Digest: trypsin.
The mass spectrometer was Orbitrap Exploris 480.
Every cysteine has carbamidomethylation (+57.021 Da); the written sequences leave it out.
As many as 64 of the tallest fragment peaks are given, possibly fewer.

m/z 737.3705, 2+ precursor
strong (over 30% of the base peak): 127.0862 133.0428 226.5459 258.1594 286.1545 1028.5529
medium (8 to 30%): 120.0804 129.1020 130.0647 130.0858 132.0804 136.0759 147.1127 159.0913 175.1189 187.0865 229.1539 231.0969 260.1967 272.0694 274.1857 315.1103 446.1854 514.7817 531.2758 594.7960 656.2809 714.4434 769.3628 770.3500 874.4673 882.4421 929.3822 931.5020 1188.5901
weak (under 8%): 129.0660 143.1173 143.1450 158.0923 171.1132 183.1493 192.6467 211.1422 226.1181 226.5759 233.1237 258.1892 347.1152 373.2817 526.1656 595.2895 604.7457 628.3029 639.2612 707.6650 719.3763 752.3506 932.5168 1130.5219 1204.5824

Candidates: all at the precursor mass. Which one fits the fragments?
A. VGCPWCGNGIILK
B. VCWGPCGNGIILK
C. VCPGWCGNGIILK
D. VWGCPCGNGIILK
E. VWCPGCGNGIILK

Candidate E, VWCPGCGNGIILK. Matched b and y ions by option: 5 for A, 8 for B, 5 for C, 8 for D and 11 for E.

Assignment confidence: 0.99
Labelled peaks: 129.10 y1-H2O, 130.09 y1-NH3, 133.04 Imm-C(cam), 147.11 y1, 159.09 Imm-W, 258.16 a2, 260.20 y2, 286.15 b2, 315.11 CPG internal, 373.28 y3, 446.19 b3, 514.78 y10++, 594.80 y11++, 714.44 y7, 931.50 y9, 1028.55 y10, 1188.59 y11